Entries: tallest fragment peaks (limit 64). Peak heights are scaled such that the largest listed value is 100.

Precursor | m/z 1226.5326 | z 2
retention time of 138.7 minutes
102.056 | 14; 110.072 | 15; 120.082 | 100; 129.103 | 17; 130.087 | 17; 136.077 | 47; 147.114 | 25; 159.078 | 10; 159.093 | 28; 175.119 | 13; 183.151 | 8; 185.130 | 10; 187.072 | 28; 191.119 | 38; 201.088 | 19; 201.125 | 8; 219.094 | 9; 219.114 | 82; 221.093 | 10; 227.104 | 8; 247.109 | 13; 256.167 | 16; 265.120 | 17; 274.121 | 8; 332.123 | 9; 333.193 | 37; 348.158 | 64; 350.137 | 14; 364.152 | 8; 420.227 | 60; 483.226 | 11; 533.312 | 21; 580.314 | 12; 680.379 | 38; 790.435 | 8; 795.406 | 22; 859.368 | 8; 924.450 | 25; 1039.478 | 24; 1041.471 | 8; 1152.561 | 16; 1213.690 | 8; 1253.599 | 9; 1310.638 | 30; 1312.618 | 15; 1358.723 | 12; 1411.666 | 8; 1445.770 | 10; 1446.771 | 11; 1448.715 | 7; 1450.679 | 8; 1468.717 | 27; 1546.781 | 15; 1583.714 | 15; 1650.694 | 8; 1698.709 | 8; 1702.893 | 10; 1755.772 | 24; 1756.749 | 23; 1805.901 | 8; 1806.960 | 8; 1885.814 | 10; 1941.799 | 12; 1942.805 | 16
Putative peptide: FAEYGEGDDGTGTLDEDFLSWK
Confidence: confident
Modified residues: none; Molecular formula: C109H150N24O41; Protein: NADPH--cytochrome P450 reductase (NCP1, A0A1D8PLR7); Protein positions: 179-200; Organism: Candida albicans; Measured neutral mass: 2451.051 Da; Order not fixed by the main ion series: F1-A2, Y4-E6, G7-D8
Fragment matches: 147.114 [y1+] | 333.193 [y2+] | 420.227 [y3+] | 533.312 [y4+] | 680.379 [y5+] | 795.406 [y6+] | 924.450 [y7+] | 1039.478 [y8+] | 1152.561 [y9+] | 1253.599 [y10+] | 1310.638 [y11+] | 1411.666 [y12+] | 1468.717 [y13+] | 1583.714 [y14+] | 1755.772 [y16+] | 219.114 [b2+] | 348.158 [b3+] | 129.103 [y1-H2O+] | 130.087 [y1-NH3+] | 1450.679 [y13-H2O+] | 191.119 [a2+] | 159.078 [internal GT] | 187.072 [internal GE] | 201.088 [internal AE] | 201.125 [internal LS] | 221.093 [internal YG] | 274.121 [internal SW] | 332.123 [internal EYG-H2O] | 350.137 [internal EYG] | 364.152 [internal AEY] | 102.056 [imm(E)] | 120.082 [imm(F)] | 136.077 [imm(Y)] | 159.093 [imm(W)]

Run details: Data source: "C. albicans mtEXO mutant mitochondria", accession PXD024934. Organism: Candida albicans. Conditions of this sample: material: isolated mitochondria; extract: FASP trypsin digest. Peptides were generated by digestion with trypsin. Fragmentation was carried out by HCD, with LTQ Orbitrap Elite as the instrument.